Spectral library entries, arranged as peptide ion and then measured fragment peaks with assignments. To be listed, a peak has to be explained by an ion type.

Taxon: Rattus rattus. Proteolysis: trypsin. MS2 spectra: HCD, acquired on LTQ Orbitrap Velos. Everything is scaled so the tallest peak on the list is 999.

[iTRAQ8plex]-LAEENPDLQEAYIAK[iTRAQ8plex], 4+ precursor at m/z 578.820
	[101.071, 41] = immonium Q
	[102.055, 94] = immonium E
	[136.076, 494] = immonium Y
	[201.086, 43] = internal AE
	[213.087, 96] = internal PD
	[258.108, 117] = internal QE
	[261.679, 53] = y2(2+)
	[305.209, 98] = cleaved tag
	[318.219, 37] = y3(2+)
	[329.145, 40] = internal QEA
	[418.293, 321] = b1
	[451.315, 563] = y1
	[454.232, 93] = internal PDLQ
	[489.331, 172] = b2
	[522.352, 999] = y2
	[583.274, 99] = internal PDLQE
	[618.374, 225] = b3
	[635.435, 273] = y3
	[654.309, 91] = internal PDLQEA
	[726.407, 90] = y10(2+)
	[747.417, 232] = b4
	[798.503, 137] = y4
	[861.458, 394] = b5
	[869.527, 44] = y5
	[998.582, 39] = y6
	[1056.512, 37] = b7-17
	[1073.537, 146] = b7
	[1169.589, 43] = b8-17
	[1186.620, 185] = b8
Confidence in the match: almost certain, 99%

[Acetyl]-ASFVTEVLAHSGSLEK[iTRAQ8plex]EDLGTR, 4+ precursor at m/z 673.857
	[110.071, 483] = immonium H
	[173.128, 83] = internal VT-28
	[175.119, 182] = y1
	[181.108, 71] = internal AH-28
	[183.076, 148] = b2-18
	[183.113, 182] = internal VT-18
	[201.087, 252] = b2
	[201.123, 229] = internal VT
	[203.102, 210] = internal TE-28
	[207.113, 884] = internal SF-28
	[209.103, 231] = internal AH
	[213.159, 70] = internal VL
	[219.149, 216] = internal FV-28
	[225.098, 129] = internal HS
	[229.118, 94] = internal EV
	[231.097, 748] = internal TE
	[235.107, 337] = internal SF
	[247.144, 66] = internal FV
	[312.155, 294] = internal VTE-18
	[320.160, 186] = a3
	[322.187, 98] = internal LAH
	[330.142, 488] = b3-18
	[330.168, 474] = internal VTE
	[333.187, 133] = y3
	[348.155, 398] = b3
	[429.240, 79] = y4-17
	[443.250, 115] = internal TEVL
	[446.271, 999] = y4
	[561.299, 155] = y5
	[561.821, 96] = y7(2+)
	[578.307, 221] = y13(3+)
	[601.986, 73] = y14(3+)
	[626.342, 60] = y8(2+)
	[639.682, 54] = y15(3+)
	[690.341, 135] = y6
	[726.397, 68] = y10(2+)
	[749.404, 91] = y18(3+)
	[754.912, 348] = y11(2+)
	[789.421, 126] = y12-18(2+)
	[798.429, 685] = y12(2+)
	[857.951, 150] = y13-18(2+)
	[866.959, 468] = y13(2+)
	[893.470, 75] = y14-18(2+)
	[902.476, 354] = y14(2+)
	[950.020, 74] = y15-18(2+)
	[959.018, 206] = y15(2+)
	[1008.551, 86] = y16(2+)
	[1122.635, 67] = y7
Confidence in the match: almost certain, 99%

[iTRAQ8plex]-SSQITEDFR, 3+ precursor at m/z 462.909
	[101.071, 86] = immonium Q
	[102.055, 22] = immonium E
	[112.087, 27] = immonium R-17
	[158.092, 111] = y1-17
	[175.119, 250] = y1
	[197.129, 54] = internal IT-18
	[198.087, 18] = internal SQ-18
	[203.103, 60] = internal TE-28
	[215.139, 17] = internal IT
	[216.098, 29] = internal SQ
	[231.098, 48] = internal TE
	[235.108, 85] = internal DF-28
	[245.077, 21] = internal ED
	[263.103, 20] = internal DF
	[305.161, 132] = y2-17
	[305.210, 32] = cleaved tag
	[322.188, 999] = y2
	[346.124, 71] = internal TED
	[364.246, 25] = a1
	[392.242, 192] = b1
	[420.187, 31] = y3-17
	[437.214, 82] = y3
	[451.278, 37] = a2
	[461.263, 180] = b2-18
	[479.273, 95] = b2
	[548.247, 22] = y4-18
	[566.258, 73] = y4
	[579.338, 72] = a3
	[589.322, 89] = b3-18
	[607.332, 165] = b3
	[667.305, 244] = y5
	[720.417, 20] = b4
	[780.389, 57] = y6
Confidence in the match: almost certain, 99%